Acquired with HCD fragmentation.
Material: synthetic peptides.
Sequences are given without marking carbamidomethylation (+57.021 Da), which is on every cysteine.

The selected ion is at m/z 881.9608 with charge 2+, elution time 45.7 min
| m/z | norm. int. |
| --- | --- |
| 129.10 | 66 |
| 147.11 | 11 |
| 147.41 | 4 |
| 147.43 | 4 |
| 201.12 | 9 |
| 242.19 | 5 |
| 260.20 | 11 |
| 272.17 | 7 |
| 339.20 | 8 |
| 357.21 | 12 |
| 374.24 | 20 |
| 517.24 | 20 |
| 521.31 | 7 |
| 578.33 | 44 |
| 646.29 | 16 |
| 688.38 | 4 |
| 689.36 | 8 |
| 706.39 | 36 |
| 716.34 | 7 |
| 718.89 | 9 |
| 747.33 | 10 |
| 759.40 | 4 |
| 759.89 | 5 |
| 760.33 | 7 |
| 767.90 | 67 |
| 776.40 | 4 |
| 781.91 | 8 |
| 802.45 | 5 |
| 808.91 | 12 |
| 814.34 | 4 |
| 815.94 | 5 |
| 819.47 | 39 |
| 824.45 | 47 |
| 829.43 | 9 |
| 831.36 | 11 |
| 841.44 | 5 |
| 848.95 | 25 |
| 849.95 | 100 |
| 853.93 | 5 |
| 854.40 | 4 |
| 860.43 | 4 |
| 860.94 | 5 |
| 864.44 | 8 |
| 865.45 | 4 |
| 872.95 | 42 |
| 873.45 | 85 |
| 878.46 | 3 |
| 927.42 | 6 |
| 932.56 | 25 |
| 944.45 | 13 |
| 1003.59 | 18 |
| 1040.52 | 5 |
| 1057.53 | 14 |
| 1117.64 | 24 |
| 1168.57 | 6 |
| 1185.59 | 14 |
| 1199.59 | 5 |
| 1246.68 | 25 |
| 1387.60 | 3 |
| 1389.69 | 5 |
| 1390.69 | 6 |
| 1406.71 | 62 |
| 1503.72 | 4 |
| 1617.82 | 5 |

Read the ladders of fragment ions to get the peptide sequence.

The precursor sits at m/z 881.9608 with charge 2+, so the neutral mass is 1761.907 Da.

Take water plus a proton (19.018) as the start and read the y series from the C-terminus:
y1 147.11: +128.09 = K
y2 260.20: +113.09 = L/I
y3 374.24: +114.04 = N
y4 521.31: +147.07 = F
y5 578.33: +57.02 = G
y6 706.39: +128.06 = Q
y7 819.47: +113.08 = L/I
y8 932.56: +113.09 = L/I
y9 1003.59: +71.03 = A
y10 1117.64: +114.05 = N
y11 1246.68: +129.04 = E
y12 1406.71: +160.03 = C(+57.02)
Spacing between the final y ion and MH+: 356.20 = a gap, left open

Start at 1.007 (a proton) and follow the b series from the N-terminus:
b? 357.21: +356.20 = a gap, left open
b? 517.24: +160.03 = C(+57.02)
b? 646.29: +129.05 = E
b? 760.33: +114.04 = N
b? 944.45: +184.12 = a gap consistent with A + L/I
b? 1057.53: +113.08 = L/I
b? 1185.59: +128.06 = Q
b? 1389.69: +204.10 = a gap consistent with F + G
b? 1503.72: +114.03 = N
Remainder from the last b ion to MH+ minus water: 241.18 = a gap consistent with K + L/I

Partial sequence: <356.20>CENALLQGFNLK. Any L could be I.

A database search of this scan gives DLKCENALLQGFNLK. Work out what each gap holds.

- DLK: calculated 356.206, observed 356.20
Whole peptide: calculated 1761.908 Da, measured 1761.907.

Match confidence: secure, 99%
Peaks accounted for:
m/z 129.10: y1-H2O
m/z 147.11: y1
m/z 201.12: a2
m/z 242.19: y2-H2O
m/z 260.20: y2
m/z 339.20: b3-H2O
m/z 357.21: b3
m/z 374.24: y3
m/z 517.24: b4
m/z 521.31: y4
m/z 578.33: y5
m/z 646.29: b5
m/z 689.36: y6-NH3
m/z 706.39: y6
m/z 759.40: y13-NH3 2+
m/z 759.89: y13-NH3 2+ isotope
m/z 760.33: b6
m/z 767.90: y13 2+
m/z 802.45: y7-NH3
m/z 808.91: b14 2+
m/z 814.34: b7-NH3
m/z 815.94: y14-NH3 2+
m/z 819.47: y7
m/z 824.45: y14 2+
m/z 872.95: prec-H2O 2+
m/z 873.45: prec-NH3 2+
m/z 927.42: b8-NH3
m/z 932.56: y8
m/z 944.45: b8
m/z 1003.59: y9
m/z 1040.52: b9-NH3
m/z 1057.53: b9
m/z 1117.64: y10
m/z 1168.57: b10-NH3
m/z 1185.59: b10
m/z 1246.68: y11
m/z 1389.69: b12
m/z 1390.69: b12 isotope
m/z 1406.71: y12
m/z 1503.72: b13